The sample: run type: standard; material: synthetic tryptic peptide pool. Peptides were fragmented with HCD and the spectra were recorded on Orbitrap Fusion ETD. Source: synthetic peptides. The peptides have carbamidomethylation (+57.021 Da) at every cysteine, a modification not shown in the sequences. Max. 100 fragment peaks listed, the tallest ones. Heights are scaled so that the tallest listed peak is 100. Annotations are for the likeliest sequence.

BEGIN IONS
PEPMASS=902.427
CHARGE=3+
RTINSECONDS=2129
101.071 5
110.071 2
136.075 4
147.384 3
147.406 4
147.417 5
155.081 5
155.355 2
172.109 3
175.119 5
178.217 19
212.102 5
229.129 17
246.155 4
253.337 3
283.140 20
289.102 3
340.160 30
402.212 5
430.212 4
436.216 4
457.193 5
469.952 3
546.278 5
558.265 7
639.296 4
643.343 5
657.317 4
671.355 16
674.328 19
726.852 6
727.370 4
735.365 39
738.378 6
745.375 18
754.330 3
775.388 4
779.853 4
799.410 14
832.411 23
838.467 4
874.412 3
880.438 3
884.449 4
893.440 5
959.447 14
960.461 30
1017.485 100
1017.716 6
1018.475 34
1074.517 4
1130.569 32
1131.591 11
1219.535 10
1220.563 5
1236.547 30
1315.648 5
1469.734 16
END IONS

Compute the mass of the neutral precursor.
From (m/z − 1.00728) × 3 we get 2704.259 Da.

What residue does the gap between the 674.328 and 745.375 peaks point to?
The gap equals 71.047 and corresponds to alanine (A), which has a residue mass of 71.037.

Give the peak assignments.
- immonium Q, 101.071
- immonium H, 110.071
- immonium Y, 136.075
- b(2), 155.081
- y(1), 175.119
- internal NP, 212.102
- y(2)-NH3, 229.129
- y(2), 246.155
- b(3), 283.140
- internal GAC, 289.102
- internal PGGQ, 340.160
- a(4), 402.212
- b(4), 430.212
- y(4), 546.278
- b(6), 558.265
- y(6)-NH3, 657.317
- b(7), 671.355
- y(6), 674.328
- y(16)-NH3^2, 726.852
- y(16)^2, 735.365
- y(7), 745.375
- b(9), 799.410
- y(8), 832.411
- b(10), 959.447
- y(10), 960.461
- y(11), 1017.485
- y(11) 13C, 1018.475
- y(22)^2, 1074.517
- y(12), 1130.569
- y(12) 13C, 1131.591
- b(12)-NH3, 1219.535
- b(12), 1236.547
- y(14), 1315.648
- y(16), 1469.734

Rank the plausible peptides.
PGQFGALGACYNPGGQLGGASAGAYHAR (secure)

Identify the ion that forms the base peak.
The peak at m/z 1017.485 comes from y(11), that is, the last 11 residues (GGASAGAYHAR), charge 1+.

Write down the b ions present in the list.
b2, b3, b4, b6, b7, b9, b10 and b12.